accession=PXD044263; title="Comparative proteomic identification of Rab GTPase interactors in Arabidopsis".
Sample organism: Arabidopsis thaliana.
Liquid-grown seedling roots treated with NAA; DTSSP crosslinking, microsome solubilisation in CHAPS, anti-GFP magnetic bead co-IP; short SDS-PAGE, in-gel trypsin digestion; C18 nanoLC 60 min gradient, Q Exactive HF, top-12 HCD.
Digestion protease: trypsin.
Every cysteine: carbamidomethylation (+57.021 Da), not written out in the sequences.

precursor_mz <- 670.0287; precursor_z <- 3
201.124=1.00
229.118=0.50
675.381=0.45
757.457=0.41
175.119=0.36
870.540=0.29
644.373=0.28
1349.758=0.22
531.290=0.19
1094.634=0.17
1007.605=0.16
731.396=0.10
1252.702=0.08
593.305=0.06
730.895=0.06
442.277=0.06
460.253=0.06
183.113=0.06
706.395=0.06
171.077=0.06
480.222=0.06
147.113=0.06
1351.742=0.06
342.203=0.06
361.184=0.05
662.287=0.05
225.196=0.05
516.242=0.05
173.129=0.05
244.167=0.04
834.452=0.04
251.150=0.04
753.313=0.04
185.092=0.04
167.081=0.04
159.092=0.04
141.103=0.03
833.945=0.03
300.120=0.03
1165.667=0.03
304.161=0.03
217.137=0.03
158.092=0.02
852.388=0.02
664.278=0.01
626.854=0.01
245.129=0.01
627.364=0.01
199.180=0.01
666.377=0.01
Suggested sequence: DLLSTEPSASHLLLAVADR
Probability correct: 99%
PTMs: none
Theoretical neutral mass: 2007.0637 Da
Share of listed intensity explained: 85%
Bond coverage: 14 of 18
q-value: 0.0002
Neutral mass: 2007.064 Da
Order not fixed by the main ion series: D1-L2, S4-E6, A17-D18
Fragment matches:
201.124=1.00 [a2]
229.118=0.50 [b2]
675.381=0.45 [y13^2]
757.457=0.41 [y7]
175.119=0.36 [y1]
870.540=0.29 [y8]
644.373=0.28 [y6]
1349.758=0.22 [y13]
531.290=0.19 [y5]
1094.634=0.17 [y10]
1007.605=0.16 [y9]
731.396=0.10 [y14-NH3^2]
1252.702=0.08 [y12]
593.305=0.06 [int(PSASHL)]
730.895=0.06 [y14-H2O^2]
442.277=0.06 [n/a]
460.253=0.06 [y4]
183.113=0.06 [n/a]
706.395=0.06 [n/a]
171.077=0.06 [n/a]
480.222=0.06 [int(PSASH)]
147.113=0.06 [n/a]
1351.742=0.06 [n/a]
342.203=0.06 [b3]
361.184=0.05 [y3]
662.287=0.05 [n/a]
225.196=0.05 [n/a]
516.242=0.05 [n/a]
173.129=0.05 [n/a]
244.167=0.04 [n/a]
834.452=0.04 [y16^2+i]
251.150=0.04 [int(HL)]
753.313=0.04 [n/a]
185.092=0.04 [int(PS)]
167.081=0.04 [int(PS-H2O)]
159.092=0.04 [n/a]
141.103=0.03 [n/a]
833.945=0.03 [y16^2]
300.120=0.03 [n/a]
1165.667=0.03 [y11]
304.161=0.03 [n/a]
217.137=0.03 [n/a]
158.092=0.02 [y1-NH3]
852.388=0.02 [n/a]
664.278=0.01 [n/a]
626.854=0.01 [y12^2]
245.129=0.01 [n/a]
627.364=0.01 [n/a]
199.180=0.01 [n/a]
666.377=0.01 [y13-H2O^2]